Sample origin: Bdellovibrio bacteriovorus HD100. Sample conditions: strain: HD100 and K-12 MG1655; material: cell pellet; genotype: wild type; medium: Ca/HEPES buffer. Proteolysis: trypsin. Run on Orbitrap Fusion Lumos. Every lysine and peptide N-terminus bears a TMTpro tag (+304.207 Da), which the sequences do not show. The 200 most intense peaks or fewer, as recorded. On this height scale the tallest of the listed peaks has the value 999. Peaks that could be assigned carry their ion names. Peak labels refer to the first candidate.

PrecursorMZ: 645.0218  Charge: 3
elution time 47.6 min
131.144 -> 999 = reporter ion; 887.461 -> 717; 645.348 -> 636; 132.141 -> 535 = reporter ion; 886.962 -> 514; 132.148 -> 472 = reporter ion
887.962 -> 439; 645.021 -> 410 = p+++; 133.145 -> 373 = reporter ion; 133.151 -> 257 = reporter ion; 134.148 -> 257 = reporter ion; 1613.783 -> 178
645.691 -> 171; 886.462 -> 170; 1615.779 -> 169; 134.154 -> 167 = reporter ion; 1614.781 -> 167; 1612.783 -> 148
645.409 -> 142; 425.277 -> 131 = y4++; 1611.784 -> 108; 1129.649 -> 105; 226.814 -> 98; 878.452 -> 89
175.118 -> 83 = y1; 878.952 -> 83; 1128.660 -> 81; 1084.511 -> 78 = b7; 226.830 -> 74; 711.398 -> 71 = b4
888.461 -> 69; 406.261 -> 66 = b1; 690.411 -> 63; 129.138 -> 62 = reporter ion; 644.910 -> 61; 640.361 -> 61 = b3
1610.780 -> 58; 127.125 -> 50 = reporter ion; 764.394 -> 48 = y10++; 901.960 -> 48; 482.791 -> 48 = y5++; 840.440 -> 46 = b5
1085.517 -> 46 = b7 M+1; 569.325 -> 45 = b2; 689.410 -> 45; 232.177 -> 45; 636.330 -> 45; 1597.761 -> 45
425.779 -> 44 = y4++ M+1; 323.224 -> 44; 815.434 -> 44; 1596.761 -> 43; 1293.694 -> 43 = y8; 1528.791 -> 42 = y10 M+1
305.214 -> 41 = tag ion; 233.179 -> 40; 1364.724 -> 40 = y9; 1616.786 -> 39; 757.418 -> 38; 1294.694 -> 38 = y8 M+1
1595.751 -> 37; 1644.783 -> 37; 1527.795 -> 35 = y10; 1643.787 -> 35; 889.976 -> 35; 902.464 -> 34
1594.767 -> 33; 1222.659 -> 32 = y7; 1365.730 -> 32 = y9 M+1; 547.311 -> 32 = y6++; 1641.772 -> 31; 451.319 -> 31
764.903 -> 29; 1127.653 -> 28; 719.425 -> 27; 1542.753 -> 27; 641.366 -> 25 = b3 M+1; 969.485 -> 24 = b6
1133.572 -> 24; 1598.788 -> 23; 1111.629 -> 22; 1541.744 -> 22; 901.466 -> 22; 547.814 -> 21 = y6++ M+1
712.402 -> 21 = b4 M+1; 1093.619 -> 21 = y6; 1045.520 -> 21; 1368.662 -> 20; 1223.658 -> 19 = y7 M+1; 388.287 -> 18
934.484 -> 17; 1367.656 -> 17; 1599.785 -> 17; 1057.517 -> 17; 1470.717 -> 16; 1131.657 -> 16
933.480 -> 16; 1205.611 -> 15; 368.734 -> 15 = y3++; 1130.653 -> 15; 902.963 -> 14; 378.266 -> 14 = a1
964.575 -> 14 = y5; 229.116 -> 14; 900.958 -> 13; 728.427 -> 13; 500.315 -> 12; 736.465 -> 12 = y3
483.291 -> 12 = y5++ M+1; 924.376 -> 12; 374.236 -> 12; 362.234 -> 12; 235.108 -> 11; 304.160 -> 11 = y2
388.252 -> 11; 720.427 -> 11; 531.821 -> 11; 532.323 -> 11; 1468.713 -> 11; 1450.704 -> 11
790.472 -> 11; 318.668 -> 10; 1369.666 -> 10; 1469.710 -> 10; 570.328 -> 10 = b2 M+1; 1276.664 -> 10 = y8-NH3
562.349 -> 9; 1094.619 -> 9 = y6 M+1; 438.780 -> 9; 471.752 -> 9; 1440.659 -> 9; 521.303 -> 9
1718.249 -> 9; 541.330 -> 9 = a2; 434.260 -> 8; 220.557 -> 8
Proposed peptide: TYAAEEDIKER
Est. probability: 0.99
Elemental formula: C72[13C]14H139N17[15N]4O28
Backbone bonds with an ion: 10 of 10
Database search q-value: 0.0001
Protein match: Uncharacterized protein (Bd0434, Q6MQN0)
Taxon: Bdellovibrio bacteriovorus
Stretches of unproven order: none